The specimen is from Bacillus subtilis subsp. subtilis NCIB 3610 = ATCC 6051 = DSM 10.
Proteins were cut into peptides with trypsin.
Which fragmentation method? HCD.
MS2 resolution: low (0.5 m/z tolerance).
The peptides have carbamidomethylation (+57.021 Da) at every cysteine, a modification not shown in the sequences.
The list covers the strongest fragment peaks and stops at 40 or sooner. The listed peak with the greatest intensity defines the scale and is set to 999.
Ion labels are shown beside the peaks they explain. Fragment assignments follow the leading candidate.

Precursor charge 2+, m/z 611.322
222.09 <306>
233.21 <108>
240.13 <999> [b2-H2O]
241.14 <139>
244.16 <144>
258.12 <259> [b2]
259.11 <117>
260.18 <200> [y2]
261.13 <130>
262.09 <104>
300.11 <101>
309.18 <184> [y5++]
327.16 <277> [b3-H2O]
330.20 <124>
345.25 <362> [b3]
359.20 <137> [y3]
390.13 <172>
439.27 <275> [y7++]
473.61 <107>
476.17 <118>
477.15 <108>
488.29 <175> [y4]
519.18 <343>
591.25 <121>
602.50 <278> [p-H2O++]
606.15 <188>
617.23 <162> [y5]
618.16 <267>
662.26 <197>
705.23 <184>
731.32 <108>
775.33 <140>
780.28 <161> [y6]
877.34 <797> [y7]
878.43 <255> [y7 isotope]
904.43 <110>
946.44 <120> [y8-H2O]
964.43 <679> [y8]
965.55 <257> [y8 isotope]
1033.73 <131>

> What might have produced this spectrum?
EKSPYEEVLK (99%)

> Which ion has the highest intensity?
It is b2-H2O at m/z 240.13: the first 2 residues (EK), charge 1+ after loss of water.

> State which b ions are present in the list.
b2 and b3.